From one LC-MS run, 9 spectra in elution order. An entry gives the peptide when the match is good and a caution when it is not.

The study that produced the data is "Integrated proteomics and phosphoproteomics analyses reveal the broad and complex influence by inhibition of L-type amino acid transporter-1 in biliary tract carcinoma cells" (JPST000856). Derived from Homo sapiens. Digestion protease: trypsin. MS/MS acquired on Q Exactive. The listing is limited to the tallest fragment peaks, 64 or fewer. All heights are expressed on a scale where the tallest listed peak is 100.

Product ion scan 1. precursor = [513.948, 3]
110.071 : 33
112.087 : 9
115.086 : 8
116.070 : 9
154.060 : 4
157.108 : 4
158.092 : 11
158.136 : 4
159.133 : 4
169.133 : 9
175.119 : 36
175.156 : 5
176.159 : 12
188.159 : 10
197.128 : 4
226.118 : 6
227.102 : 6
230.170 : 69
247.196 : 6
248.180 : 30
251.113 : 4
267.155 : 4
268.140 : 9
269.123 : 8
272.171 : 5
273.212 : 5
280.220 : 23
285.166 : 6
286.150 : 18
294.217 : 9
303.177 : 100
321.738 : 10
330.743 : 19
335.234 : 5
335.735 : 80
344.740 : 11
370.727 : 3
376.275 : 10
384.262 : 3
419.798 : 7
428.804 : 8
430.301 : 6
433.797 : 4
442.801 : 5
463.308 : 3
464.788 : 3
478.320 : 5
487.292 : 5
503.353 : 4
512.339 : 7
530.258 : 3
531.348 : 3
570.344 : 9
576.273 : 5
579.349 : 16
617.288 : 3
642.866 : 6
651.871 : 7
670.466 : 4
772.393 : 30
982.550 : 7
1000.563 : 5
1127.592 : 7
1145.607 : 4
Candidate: [TMT6plex]-K[TMT6plex]T[Phospho]PVASDQR, 99%
Elemental formula: C57[13C]8H113N16[15N]2O22P | Intensity explained: 51% | Protein's organism: Homo sapiens
Peak assignments:
m/z 175.119: y1
m/z 303.177: y2
m/z 576.273: y5
m/z 772.393: y7
m/z 294.217: b1++
m/z 157.108: y1-H2O
m/z 158.092: y1-NH3
m/z 285.166: y2-H2O
m/z 286.150: y2-NH3
m/z 670.466: b2-H3PO4
m/z 335.735: b2-H3PO4++
m/z 384.262: b3-H3PO4++
m/z 433.797: b4-H3PO4++
m/z 570.344: b7-H3PO4++
m/z 112.087: imm. R-NH3
m/z 230.170: cleaved tag

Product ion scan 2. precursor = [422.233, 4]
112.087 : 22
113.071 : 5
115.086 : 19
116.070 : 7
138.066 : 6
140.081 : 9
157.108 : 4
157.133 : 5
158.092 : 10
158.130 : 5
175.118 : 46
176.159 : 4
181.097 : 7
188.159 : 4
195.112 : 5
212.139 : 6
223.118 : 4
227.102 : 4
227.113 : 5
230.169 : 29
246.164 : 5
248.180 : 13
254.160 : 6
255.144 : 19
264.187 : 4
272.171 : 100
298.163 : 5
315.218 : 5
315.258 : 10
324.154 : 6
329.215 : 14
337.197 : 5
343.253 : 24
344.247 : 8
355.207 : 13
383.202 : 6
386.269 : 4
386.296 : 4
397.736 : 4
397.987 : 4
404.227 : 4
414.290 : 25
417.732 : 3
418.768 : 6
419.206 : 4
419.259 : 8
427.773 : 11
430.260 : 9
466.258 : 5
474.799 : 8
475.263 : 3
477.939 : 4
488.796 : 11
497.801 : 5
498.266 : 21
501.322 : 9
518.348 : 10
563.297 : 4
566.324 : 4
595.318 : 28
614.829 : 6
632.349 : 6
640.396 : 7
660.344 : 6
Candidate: [TMT6plex]-LASRPT[Phospho]RPPEPR, 99%
Elemental formula: C67[13C]4H122N22[15N]O22P | Intensity explained: 64% | Protein's organism: Homo sapiens
Peak assignments:
m/z 175.118: y1
m/z 272.171: y2
m/z 498.266: y4
m/z 595.318: y5
m/z 298.163: y5++
m/z 343.253: b1
m/z 414.290: b2
m/z 501.322: b3
m/z 329.215: b4++
m/z 157.108: y1-H2O
m/z 158.092: y1-NH3
m/z 254.160: y2-H2O
m/z 255.144: y2-NH3
m/z 383.202: y3-H2O
m/z 466.258: y8-H3PO4++
m/z 640.396: b4-NH3
m/z 419.259: b6-H3PO4++
m/z 315.258: a1
m/z 386.296: a2
m/z 397.736: precursor-H3PO4++++
m/z 417.732: precursor-H2O++++
m/z 195.112: int. PP
m/z 227.102: int. PE
m/z 324.154: int. PPE
m/z 112.087: imm. R-NH3
m/z 230.169: cleaved tag
m/z 397.987: precursor-H3PO4++++ iso1

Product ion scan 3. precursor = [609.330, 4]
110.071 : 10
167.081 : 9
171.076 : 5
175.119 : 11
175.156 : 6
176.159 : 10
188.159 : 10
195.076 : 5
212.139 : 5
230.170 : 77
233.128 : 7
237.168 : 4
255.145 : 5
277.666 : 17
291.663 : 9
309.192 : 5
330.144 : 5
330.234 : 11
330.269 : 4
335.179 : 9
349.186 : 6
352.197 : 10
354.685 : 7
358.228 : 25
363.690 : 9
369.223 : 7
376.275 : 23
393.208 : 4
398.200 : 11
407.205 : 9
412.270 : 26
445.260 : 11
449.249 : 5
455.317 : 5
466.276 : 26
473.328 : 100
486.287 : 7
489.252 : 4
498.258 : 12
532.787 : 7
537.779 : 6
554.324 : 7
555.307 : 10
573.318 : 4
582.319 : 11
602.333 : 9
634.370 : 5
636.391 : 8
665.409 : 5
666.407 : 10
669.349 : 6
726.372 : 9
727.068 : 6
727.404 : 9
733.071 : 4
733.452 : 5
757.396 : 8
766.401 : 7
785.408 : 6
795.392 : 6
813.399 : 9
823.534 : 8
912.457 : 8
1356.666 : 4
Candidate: [TMT6plex]-QQS[Phospho]IEDK[TMT6plex]EDK[TMT6plex]PPPR, 99%
Elemental formula: C94[13C]12H176N24[15N]3O35P | Intensity explained: 36% | Protein's organism: Homo sapiens
Peak assignments:
m/z 175.119: y1
m/z 369.223: y3
m/z 466.276: y4
m/z 823.534: y5
m/z 412.270: y5++
m/z 358.228: b1
m/z 486.287: b2
m/z 255.145: y2-NH3
m/z 352.197: y3-NH3
m/z 449.249: y4-NH3
m/z 555.307: b3-H3PO4
m/z 912.457: b6-H3PO4
m/z 757.396: b9-H3PO4++
m/z 330.234: a1
m/z 602.333: int. EDK[TMT6plex]
m/z 230.170: cleaved tag

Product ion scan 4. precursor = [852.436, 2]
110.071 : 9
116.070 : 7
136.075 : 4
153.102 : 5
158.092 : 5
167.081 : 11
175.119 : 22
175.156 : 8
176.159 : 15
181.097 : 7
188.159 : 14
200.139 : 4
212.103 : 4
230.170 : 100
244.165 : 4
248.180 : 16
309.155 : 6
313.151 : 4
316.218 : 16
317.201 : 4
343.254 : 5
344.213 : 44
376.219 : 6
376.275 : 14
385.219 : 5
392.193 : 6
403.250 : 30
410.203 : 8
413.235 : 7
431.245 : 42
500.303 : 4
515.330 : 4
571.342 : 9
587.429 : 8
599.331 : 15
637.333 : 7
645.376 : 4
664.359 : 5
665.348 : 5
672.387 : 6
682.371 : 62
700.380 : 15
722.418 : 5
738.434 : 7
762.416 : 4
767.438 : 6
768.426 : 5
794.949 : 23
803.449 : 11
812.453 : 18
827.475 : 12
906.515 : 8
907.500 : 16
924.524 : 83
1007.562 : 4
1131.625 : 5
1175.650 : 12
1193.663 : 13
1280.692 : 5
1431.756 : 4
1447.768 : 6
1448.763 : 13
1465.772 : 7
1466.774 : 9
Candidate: [TMT6plex]-NSPAT[Phospho]PPNTLNLR, 99%
Elemental formula: C67[13C]4H120N20[15N]O25P | Intensity explained: 63% | Protein's organism: Homo sapiens
Peak assignments:
m/z 175.119: y1
m/z 515.330: y4
m/z 827.475: y7
m/z 924.524: y8
m/z 344.213: b1
m/z 431.245: b2
m/z 599.331: b4
m/z 158.092: y1-NH3
m/z 385.219: y3-NH3
m/z 906.515: y8-H2O
m/z 907.500: y8-NH3
m/z 1007.562: y9-H3PO4
m/z 1175.650: y11-H3PO4
m/z 413.235: b2-H2O
m/z 682.371: b5-H3PO4
m/z 316.218: a1
m/z 403.250: a2
m/z 500.303: a3
m/z 571.342: a4
m/z 803.449: precursor-H3PO4++
m/z 212.103: int. PN
m/z 309.155: int. PPN
m/z 313.151: int. PNT
m/z 410.203: int. PPNT
m/z 637.333: int. PPNTLN
m/z 230.170: cleaved tag

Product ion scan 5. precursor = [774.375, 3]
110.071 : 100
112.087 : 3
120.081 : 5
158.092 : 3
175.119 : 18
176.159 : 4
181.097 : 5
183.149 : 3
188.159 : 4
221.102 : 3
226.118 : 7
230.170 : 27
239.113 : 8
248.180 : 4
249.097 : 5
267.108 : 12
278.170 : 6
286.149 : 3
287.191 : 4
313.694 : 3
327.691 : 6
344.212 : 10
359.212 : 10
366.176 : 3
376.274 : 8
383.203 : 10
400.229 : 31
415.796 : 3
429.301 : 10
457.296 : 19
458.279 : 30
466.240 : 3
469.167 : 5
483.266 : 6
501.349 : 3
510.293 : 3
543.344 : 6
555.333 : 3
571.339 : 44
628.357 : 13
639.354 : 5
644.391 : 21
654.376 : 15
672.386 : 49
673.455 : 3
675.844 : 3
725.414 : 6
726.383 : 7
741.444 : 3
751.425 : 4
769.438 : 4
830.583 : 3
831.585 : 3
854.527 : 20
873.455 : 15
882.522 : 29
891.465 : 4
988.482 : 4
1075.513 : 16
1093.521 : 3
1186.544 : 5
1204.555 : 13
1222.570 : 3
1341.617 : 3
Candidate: [TMT6plex]-GGLNTPLHESDFSGVT[Phospho]PQR, 99%
Elemental formula: C94[13C]4H155N27[15N]O35P | Intensity explained: 79% | Protein's organism: Homo sapiens
Peak assignments:
m/z 175.119: y1
m/z 400.229: y3
m/z 287.191: b1
m/z 344.212: b2
m/z 457.296: b3
m/z 571.339: b4
m/z 672.386: b5
m/z 769.438: b6
m/z 882.522: b7
m/z 510.293: b8++
m/z 675.844: b11++
m/z 158.092: y1-NH3
m/z 286.149: y2-NH3
m/z 383.203: y3-NH3
m/z 483.266: y4-H3PO4
m/z 639.354: y6-H3PO4
m/z 726.383: y7-H3PO4
m/z 873.455: y8-H3PO4
m/z 988.482: y9-H3PO4
m/z 1075.513: y10-H3PO4
m/z 1204.555: y11-H3PO4
m/z 1341.617: y12-H3PO4
m/z 654.376: b5-H2O
m/z 751.425: b6-H2O
m/z 429.301: a3
m/z 543.344: a4
m/z 644.391: a5
m/z 741.444: a6
m/z 854.527: a7
m/z 226.118: int. PQ
m/z 239.113: int. HE-CO
m/z 249.097: int. HE-H2O
m/z 267.108: int. HE
m/z 469.167: int. HESD
m/z 110.071: imm. H
m/z 112.087: imm. R-NH3
m/z 120.081: imm. F
m/z 230.170: cleaved tag

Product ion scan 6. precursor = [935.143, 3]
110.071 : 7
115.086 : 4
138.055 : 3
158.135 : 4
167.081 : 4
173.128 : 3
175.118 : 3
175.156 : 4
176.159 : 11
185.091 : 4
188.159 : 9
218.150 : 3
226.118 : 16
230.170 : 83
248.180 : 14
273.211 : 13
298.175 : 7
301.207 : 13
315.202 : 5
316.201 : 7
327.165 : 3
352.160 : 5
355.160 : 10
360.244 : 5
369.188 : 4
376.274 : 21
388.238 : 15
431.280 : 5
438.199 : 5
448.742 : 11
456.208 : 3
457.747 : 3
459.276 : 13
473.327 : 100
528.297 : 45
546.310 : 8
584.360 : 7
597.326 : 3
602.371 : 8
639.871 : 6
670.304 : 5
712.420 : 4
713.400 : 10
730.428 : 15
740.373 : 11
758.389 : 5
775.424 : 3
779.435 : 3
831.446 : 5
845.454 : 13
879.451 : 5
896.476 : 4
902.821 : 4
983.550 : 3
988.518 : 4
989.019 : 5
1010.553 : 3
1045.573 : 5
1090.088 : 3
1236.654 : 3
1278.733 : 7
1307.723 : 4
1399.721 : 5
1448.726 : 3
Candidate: [TMT6plex]-ASASPDRIPS[Phospho]LPQETVDQEPK[TMT6plex], 70%; alternatively [TMT6plex]-ASAS[Phospho]PDRIPSLPQETVDQEPK[TMT6plex], 25%
These differ only in where the modification sits.
Protein's organism: Homo sapiens
Peak assignments under the best match:
m/z 376.274: y1
m/z 473.327: y2
m/z 602.371: y3
m/z 730.428: y4
m/z 845.454: y5
m/z 1045.573: y7
m/z 1399.721: y10
m/z 301.207: b1
m/z 388.238: b2
m/z 459.276: b3
m/z 546.310: b4
m/z 758.389: b6
m/z 457.747: b7++
m/z 584.360: y3-H2O
m/z 712.420: y4-H2O
m/z 713.400: y4-NH3
m/z 528.297: b4-H2O
m/z 740.373: b6-H2O
m/z 896.476: b7-H2O
m/z 448.742: b7-H2O++
m/z 1010.553: b8-NH3
m/z 597.326: b10-H3PO4++
m/z 988.518: b17-H3PO4++
m/z 273.211: a1
m/z 360.244: a2
m/z 431.280: a3
m/z 167.081: int. SP-H2O
m/z 185.091: int. SP
m/z 226.118: int. PQ
m/z 355.160: int. PQE
m/z 369.188: int. PDR
m/z 456.208: int. PQET
m/z 670.304: int. PQETVD
m/z 230.170: cleaved tag
m/z 989.019: b17-H3PO4++ iso1

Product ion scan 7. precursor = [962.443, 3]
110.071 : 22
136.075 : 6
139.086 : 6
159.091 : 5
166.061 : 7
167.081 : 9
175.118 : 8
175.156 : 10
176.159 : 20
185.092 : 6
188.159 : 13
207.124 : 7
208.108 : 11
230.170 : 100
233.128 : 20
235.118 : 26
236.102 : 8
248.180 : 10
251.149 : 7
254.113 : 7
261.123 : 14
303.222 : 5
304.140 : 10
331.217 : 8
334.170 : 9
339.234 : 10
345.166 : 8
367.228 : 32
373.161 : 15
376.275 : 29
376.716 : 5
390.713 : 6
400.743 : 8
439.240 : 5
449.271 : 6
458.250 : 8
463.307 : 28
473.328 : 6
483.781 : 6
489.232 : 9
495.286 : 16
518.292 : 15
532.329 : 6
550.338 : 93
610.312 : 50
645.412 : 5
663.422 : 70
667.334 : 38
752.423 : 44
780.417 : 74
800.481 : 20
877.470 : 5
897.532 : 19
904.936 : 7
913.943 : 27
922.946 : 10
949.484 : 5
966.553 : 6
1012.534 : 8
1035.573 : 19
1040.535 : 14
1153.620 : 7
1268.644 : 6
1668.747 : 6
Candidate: [TMT6plex]-HQDGLPYIDDSPSS[Phospho]S[Phospho]PHLSSK[TMT6plex], 50%; alternatively [TMT6plex]-HQDGLPYIDDS[Phospho]PSSS[Phospho]PHLSSK[TMT6plex], 30%; alternatively [TMT6plex]-HQDGLPYIDDSPS[Phospho]SS[Phospho]PHLSSK[TMT6plex], 15%
These differ only in where the modification sits.
Protein's organism: Homo sapiens
Peak assignments under the best match:
m/z 376.275: y1
m/z 463.307: y2
m/z 550.338: y3
m/z 663.422: y4
m/z 800.481: y5
m/z 400.743: y5++
m/z 897.532: y6
m/z 449.271: y6++
m/z 367.228: b1
m/z 495.286: b2
m/z 610.312: b3
m/z 667.334: b4
m/z 334.170: b4++
m/z 780.417: b5
m/z 390.713: b5++
m/z 877.470: b6
m/z 439.240: b6++
m/z 1040.535: b7
m/z 1153.620: b8
m/z 1268.644: b9
m/z 532.329: y3-H2O
m/z 645.412: y4-H2O
m/z 966.553: y7-H3PO4
m/z 483.781: y7-H3PO4++
m/z 339.234: a1
m/z 752.423: a5
m/z 1012.534: a7
m/z 167.081: int. SP-H2O
m/z 185.092: int. SP
m/z 207.124: int. PH-CO
m/z 233.128: int. PY-CO
m/z 235.118: int. PH
m/z 251.149: int. HL
m/z 261.123: int. PY
m/z 489.232: int. PYID
m/z 110.071: imm. H
m/z 136.075: imm. Y
m/z 230.170: cleaved tag

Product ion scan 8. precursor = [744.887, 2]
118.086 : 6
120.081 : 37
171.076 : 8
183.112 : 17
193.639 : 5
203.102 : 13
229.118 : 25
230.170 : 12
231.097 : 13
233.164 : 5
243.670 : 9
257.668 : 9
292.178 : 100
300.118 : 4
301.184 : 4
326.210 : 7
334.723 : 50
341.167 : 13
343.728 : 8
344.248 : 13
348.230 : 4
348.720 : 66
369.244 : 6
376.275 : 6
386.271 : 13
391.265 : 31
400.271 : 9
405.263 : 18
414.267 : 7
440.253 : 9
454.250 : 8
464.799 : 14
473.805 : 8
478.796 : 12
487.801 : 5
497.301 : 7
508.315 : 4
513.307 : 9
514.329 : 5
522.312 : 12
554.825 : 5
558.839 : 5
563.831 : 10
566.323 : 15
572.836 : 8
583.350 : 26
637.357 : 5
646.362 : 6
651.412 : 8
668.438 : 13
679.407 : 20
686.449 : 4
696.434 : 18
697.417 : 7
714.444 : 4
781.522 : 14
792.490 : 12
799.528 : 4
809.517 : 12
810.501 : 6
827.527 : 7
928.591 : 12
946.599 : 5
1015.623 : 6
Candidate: [TMT6plex]-RQS[Phospho]ILFSTEV, 95%
Elemental formula: C60[13C]4H107N15[15N]O22P | Intensity explained: 26% | Protein's organism: Homo sapiens
Peak assignments:
m/z 118.086: y1
m/z 386.271: b1
m/z 514.329: b2
m/z 454.250: b5++
m/z 229.118: y2-H2O
m/z 497.301: b2-NH3
m/z 583.350: b3-H3PO4
m/z 696.434: b4-H3PO4
m/z 809.517: b5-H3PO4
m/z 405.263: b5-H3PO4++
m/z 478.796: b6-H3PO4++
m/z 522.312: b7-H3PO4++
m/z 572.836: b8-H3PO4++
m/z 637.357: b9-H3PO4++
m/z 120.081: imm. F
m/z 230.170: cleaved tag

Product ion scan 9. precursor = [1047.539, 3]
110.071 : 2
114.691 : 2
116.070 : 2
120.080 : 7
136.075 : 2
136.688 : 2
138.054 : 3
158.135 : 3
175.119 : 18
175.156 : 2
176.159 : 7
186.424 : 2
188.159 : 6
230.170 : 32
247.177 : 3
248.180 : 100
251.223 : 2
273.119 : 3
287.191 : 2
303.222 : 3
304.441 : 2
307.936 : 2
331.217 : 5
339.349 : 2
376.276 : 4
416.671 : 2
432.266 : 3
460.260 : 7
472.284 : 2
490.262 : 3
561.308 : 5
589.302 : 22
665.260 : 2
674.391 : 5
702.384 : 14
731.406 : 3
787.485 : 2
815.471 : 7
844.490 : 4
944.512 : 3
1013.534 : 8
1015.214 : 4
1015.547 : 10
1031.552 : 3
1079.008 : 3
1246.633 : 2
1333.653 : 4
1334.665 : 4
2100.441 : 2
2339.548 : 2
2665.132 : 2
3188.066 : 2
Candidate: [TMT6plex]-TEELIES[Phospho]PK[TMT6plex]LESSEGEIIQTVDR, 98%
Elemental formula: C126[13C]8H225N30[15N]2O51P | Intensity explained: 48% | Protein's organism: Homo sapiens
Peak assignments:
m/z 175.119: y1
m/z 490.262: y4
m/z 731.406: y6
m/z 844.490: y7
m/z 1246.633: y11
m/z 1333.653: y12
m/z 1015.547: y16++
m/z 331.217: b1
m/z 460.260: b2
m/z 589.302: b3
m/z 702.384: b4
m/z 815.471: b5
m/z 944.512: b6
m/z 273.119: y2-NH3
m/z 1013.534: b7-H3PO4
m/z 303.222: a1
m/z 432.266: a2
m/z 561.308: a3
m/z 674.391: a4
m/z 230.170: cleaved tag
m/z 1334.665: y12 iso1